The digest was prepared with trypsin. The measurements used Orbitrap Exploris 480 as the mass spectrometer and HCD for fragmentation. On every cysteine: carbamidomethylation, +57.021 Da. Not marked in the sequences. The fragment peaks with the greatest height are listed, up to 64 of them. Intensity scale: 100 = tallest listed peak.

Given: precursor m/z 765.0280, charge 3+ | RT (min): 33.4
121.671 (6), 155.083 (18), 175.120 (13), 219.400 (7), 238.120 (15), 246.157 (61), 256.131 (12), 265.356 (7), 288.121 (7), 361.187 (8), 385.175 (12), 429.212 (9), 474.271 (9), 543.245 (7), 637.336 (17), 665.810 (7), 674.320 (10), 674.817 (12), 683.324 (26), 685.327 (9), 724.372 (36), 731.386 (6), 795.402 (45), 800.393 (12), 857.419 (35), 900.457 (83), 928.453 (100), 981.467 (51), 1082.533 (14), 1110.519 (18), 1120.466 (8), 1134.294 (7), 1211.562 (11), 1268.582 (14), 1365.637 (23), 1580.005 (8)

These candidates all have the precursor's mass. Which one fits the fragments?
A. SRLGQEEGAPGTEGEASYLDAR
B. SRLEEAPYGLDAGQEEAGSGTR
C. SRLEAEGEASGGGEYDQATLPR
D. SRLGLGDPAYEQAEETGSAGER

A

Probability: 99%
Peak labels: {"175.120": "y(1)", "246.157": "y(2)", "361.187": "y(3)", "474.271": "y(4)", "637.336": "y(5)", "724.372": "y(6)", "795.402": "y(7)", "981.467": "y(9)", "1110.519": "y(10)", "1211.562": "y(11)", "1268.582": "y(12)", "1365.637": "y(13)", "683.324": "y(13)^2", "800.393": "b(7)", "857.419": "b(8)", "429.212": "b(8)^2", "928.453": "b(9)", "1082.533": "b(11)", "685.327": "b(14)^2", "674.320": "y(13)-H2O^2", "674.817": "y(13)-NH3^2", "900.457": "a(9)", "155.083": "PG internal", "238.120": "PGT-H2O internal", "256.131": "PGT internal", "288.121": "GTE internal", "385.175": "PGTE internal"}